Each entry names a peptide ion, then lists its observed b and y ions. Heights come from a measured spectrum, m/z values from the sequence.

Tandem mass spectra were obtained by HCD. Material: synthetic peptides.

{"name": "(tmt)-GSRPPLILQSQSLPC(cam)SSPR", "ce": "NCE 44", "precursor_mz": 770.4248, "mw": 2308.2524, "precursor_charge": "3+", "peaks": [[1359.669,13,"y12"],[1246.584,11,"y11"],[1118.526,22,"y10"],[1063.682,17,"b8"],[1031.494,9,"y9"],[950.598,22,"b7"],[903.435,28,"y8"],[837.514,15,"b6"],[816.403,13,"y7"],[747.435,13,"b12^2+"],[724.430,9,"b5"],[703.919,26,"b11^2+"],[703.319,83,"y6"],[639.890,24,"b10^2+"],[606.266,17,"y5"],[596.374,50,"b9^2+"],[532.345,22,"b8^2+"],[530.325,28,"b3"],[475.803,48,"b7^2+"],[446.236,22,"y4"],[419.261,41,"b6^2+"],[374.224,20,"b2"],[362.719,11,"b5^2+"],[287.192,15,"b1"],[272.172,50,"y2"],[265.666,7,"b3^2+"],[175.119,100,"y1"]]}

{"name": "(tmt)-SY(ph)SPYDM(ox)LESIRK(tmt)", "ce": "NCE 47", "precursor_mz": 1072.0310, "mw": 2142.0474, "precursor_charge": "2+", "peaks": [[1022.407,35,"b6"],[974.620,8,"y6"],[907.380,11,"b5"],[861.536,10,"y5"],[732.493,32,"y4"],[647.264,31,"b3"],[645.461,15,"y3"],[560.232,24,"b2"],[532.377,16,"y2"],[376.276,100,"y1"],[317.202,92,"b1"]]}

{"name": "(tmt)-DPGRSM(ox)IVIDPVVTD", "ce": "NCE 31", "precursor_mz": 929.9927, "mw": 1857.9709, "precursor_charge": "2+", "peaks": [[1525.825,1,"b12"],[1514.788,4,"y14"],[1329.703,5,"b10"],[1214.677,2,"b9"],[1101.592,1,"b8"],[863.474,5,"b14^2+"],[812.950,21,"b13^2+"],[763.416,28,"b12^2+"],[713.882,11,"b11^2+"],[665.355,100,"b10^2+"],[645.309,1,"y6"],[607.842,6,"b9^2+"],[551.300,5,"b8^2+"],[530.282,10,"y5"],[501.766,1,"b7^2+"],[345.197,37,"b1"],[334.161,3,"y3"],[235.092,7,"y2"]]}

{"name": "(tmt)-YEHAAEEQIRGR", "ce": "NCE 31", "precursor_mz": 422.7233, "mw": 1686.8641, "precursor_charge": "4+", "peaks": [[730.372,1,"b4"],[659.335,8,"b3"],[648.326,2,"y11^2+"],[583.805,5,"y10^2+"],[530.251,4,"b7^2+"],[522.276,81,"b2"],[515.275,100,"y9^2+"],[479.757,89,"y8^2+"],[465.730,5,"b6^2+"],[444.238,21,"y7^2+"],[401.208,5,"b5^2+"],[393.234,14,"b1"],[389.539,11,"y10^3+"],[379.717,16,"y6^2+"],[365.690,11,"b4^2+"],[330.171,61,"b3^2+"],[315.196,9,"y5^2+"],[251.166,1,"y4^2+"],[232.140,7,"y2"],[175.119,4,"y1"]]}

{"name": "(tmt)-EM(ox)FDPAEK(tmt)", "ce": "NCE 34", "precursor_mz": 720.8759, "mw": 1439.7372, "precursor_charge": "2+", "peaks": [[1082.539,1,"y7"],[1065.476,1,"b7"],[935.504,3,"y6"],[788.435,4,"y5"],[768.344,31,"b4"],[673.408,100,"y4"],[653.317,2,"b3"],[576.355,2,"y3"],[506.248,4,"b2"],[505.318,5,"y2"],[376.276,16,"y1"],[359.213,15,"b1"]]}

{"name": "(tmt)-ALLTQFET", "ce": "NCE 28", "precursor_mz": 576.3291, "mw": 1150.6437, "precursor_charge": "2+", "peaks": [[1032.593,7,"b7"],[903.550,30,"b6"],[756.482,100,"b5"],[628.423,18,"b4"],[527.375,31,"b3"],[414.291,7,"b2"],[301.207,3,"b1"],[249.108,3,"y2"],[120.066,4,"y1"]]}

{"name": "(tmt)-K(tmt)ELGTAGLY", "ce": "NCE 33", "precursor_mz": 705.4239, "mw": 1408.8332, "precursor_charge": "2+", "peaks": [[1228.767,1,"b8"],[1115.682,5,"b7"],[1058.661,3,"b6"],[987.624,3,"b5"],[886.576,2,"b4"],[829.555,2,"b3"],[716.471,3,"b2"],[614.887,64,"b8^2+"],[587.428,3,"b1"],[558.345,100,"b7^2+"],[529.834,28,"b6^2+"],[494.316,19,"b5^2+"],[443.792,5,"b4^2+"],[295.165,5,"y2"],[182.081,7,"y1"]]}

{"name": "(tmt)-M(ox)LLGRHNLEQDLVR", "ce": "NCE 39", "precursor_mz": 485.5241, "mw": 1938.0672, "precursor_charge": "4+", "peaks": [[872.484,1,"y7"],[816.496,2,"b5"],[776.909,1,"b11^2+"],[759.400,13,"y6"],[668.858,6,"y11^2+"],[655.366,7,"b9^2+"],[640.347,1,"y10^2+"],[630.357,34,"y5"],[603.374,1,"b3"],[590.845,6,"b8^2+"],[534.303,57,"b7^2+"],[502.298,100,"y4"],[490.290,18,"b2"],[477.281,38,"b6^2+"],[437.246,3,"b9^3+"],[408.752,17,"b5^2+"],[394.232,3,"b8^3+"],[387.271,44,"y3"],[377.206,21,"b1"],[356.538,21,"b7^3+"],[318.523,5,"b6^3+"],[274.187,21,"y2"],[175.119,41,"y1"]]}

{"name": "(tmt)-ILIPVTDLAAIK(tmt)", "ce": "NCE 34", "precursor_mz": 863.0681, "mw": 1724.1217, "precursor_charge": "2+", "peaks": [[1382.882,4,"y11"],[1349.861,1,"b11"],[1269.798,5,"y10"],[1236.776,2,"b10"],[1165.739,2,"b9"],[1156.714,50,"y9"],[1094.702,1,"b8"],[1059.661,1,"y8"],[981.618,5,"b7"],[960.593,5,"y7"],[866.591,1,"b6"],[859.545,3,"y6"],[765.544,3,"b5"],[744.518,11,"y5"],[631.434,8,"y4"],[578.861,2,"y9^2+"],[569.422,100,"b3"],[560.397,14,"y3"],[489.360,14,"y2"],[456.338,87,"b2"],[376.276,29,"y1"],[343.254,39,"b1"]]}

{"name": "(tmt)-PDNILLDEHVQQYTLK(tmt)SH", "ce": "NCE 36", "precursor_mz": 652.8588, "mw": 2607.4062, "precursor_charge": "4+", "peaks": [[1233.679,15,"y8"],[1139.615,35,"b8"],[1105.620,9,"y7"],[1010.572,56,"b7"],[977.562,18,"y6"],[913.984,18,"y13^2+"],[897.965,9,"b13^2+"],[895.545,15,"b6"],[857.442,18,"y12^2+"],[818.453,21,"b17^3+"],[816.433,21,"b12^2+"],[814.498,24,"y5"],[799.928,9,"y11^2+"],[789.442,21,"b16^3+"],[782.461,56,"b5"],[752.404,26,"b11^2+"],[735.407,21,"y10^2+"],[713.451,18,"y4"],[688.375,15,"b10^2+"],[669.377,100,"b4"],[666.877,15,"y9^2+"],[638.840,38,"b9^2+"],[600.367,38,"y3"],[556.293,91,"b3"],[533.621,6,"y11^3+"],[490.607,15,"y10^3+"],[489.285,6,"y6^2+"],[442.250,26,"b2"],[407.753,6,"y5^2+"],[357.229,6,"y4^2+"],[300.687,6,"y3^2+"],[243.109,38,"y2"],[156.077,68,"y1"]]}

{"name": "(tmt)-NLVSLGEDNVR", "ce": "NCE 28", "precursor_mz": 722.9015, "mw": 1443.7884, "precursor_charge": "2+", "peaks": [[1270.684,9,"b10"],[1171.616,11,"b9"],[1101.590,17,"y10"],[1057.573,32,"b8"],[988.506,28,"y9"],[942.546,16,"b7"],[889.437,42,"y8"],[813.503,10,"b6"],[802.405,10,"y7"],[756.482,20,"b5"],[689.321,18,"y6"],[643.398,30,"b4"],[556.366,64,"b3"],[503.257,23,"y4"],[457.297,52,"b2"],[388.230,100,"y3"],[344.213,51,"b1"],[274.187,8,"y2"],[175.119,40,"y1"]]}

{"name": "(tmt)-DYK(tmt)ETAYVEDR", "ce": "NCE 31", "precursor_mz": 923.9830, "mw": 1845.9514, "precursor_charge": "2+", "peaks": [[1672.847,31,"b10"],[1557.820,14,"b9"],[1502.769,6,"y10"],[1428.777,5,"b8"],[1339.706,3,"y9"],[1329.709,6,"b7"],[1166.646,5,"b6"],[1095.609,5,"b5"],[994.561,10,"b4"],[982.448,5,"y8"],[865.518,5,"b3"],[853.405,12,"y7"],[836.927,22,"b10^2+"],[779.414,5,"b9^2+"],[751.888,100,"y10^2+"],[714.892,8,"b8^2+"],[681.320,3,"y5"],[670.356,3,"y9^2+"],[665.358,7,"b7^2+"],[583.827,4,"b6^2+"],[518.257,3,"y4"],[508.260,3,"b2"],[419.188,3,"y3"],[345.197,12,"b1"],[290.146,28,"y2"],[175.119,61,"y1"]]}

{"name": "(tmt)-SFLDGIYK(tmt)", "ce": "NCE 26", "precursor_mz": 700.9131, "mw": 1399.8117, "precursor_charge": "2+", "peaks": [[1084.624,8,"y7"],[1025.551,8,"b7"],[937.556,8,"y6"],[862.487,14,"b6"],[824.472,16,"y5"],[749.403,5,"b5"],[709.445,85,"y4"],[692.382,100,"b4"],[577.355,14,"b3"],[539.339,19,"y2"],[464.271,11,"b2"],[376.276,15,"y1"],[317.202,13,"b1"]]}

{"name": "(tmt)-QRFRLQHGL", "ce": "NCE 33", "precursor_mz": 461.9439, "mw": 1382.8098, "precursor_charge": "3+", "peaks": [[870.494,16,"y7"],[626.865,28,"b8^2+"],[598.354,34,"b7^2+"],[567.325,12,"y5"],[529.825,100,"b6^2+"],[513.801,6,"y8^2+"],[465.795,53,"b5^2+"],[454.241,6,"y4"],[409.253,59,"b4^2+"],[358.229,6,"b1"],[326.182,50,"y3"],[257.669,31,"b2^2+"],[189.123,69,"y2"],[132.102,44,"y1"],[120.081,3,"F immonium"]]}